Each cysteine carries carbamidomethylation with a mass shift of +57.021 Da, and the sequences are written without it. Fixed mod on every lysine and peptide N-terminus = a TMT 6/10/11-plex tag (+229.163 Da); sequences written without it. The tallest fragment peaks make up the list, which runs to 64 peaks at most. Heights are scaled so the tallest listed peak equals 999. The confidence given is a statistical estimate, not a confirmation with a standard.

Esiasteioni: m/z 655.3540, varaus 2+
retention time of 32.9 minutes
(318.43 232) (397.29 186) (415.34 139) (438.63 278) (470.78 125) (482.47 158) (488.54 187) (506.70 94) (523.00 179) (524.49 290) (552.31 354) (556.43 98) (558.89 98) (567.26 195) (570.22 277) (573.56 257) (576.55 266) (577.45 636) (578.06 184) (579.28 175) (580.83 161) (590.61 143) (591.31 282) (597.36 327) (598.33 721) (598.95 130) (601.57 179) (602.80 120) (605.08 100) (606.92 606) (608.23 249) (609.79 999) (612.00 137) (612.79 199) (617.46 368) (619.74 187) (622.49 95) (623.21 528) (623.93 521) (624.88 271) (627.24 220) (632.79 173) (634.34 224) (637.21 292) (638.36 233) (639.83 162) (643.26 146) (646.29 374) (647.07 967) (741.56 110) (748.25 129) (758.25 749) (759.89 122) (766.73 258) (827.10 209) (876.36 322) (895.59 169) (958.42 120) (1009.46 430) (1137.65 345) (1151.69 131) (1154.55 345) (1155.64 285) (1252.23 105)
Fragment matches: b(2)-H2O 397.29; b(2) 415.34; b(3) 552.31; prec-H2O++ 646.29; b(5) 748.25; y(6) 758.25; b(6) 876.36; y(7) 895.59; b(7)-NH3 958.42; y(8) 1009.46
ID: ANHPVQVCR
How sure: 0.99
Alternative assignments: n/a
Modified residues: only the fixed ones | Share of listed intensity explained: 17% | Backbone bonds with an ion: 5 of 8 | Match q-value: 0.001 | From protein: Dicer (PAPYR_3978, A0ABQ8UPE6) | Residues: 886-894 | Organism: Paratrimastix pyriformis | Neutral mass: 1308.693 Da | Stretches of unproven order: P4-V5, V7-R9

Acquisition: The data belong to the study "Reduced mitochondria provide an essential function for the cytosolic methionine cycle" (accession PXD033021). The sample analysed here came from Paratrimastix pyriformis. Sample details: material: cells; tmt channels: differential centrifugation subcellular fractions (LOPIT). Digestion of the proteins employed trypsin. The instrument in this experiment was Orbitrap Fusion; ions were fragmented by CID. MS2 resolution: low (0.5 m/z tolerance).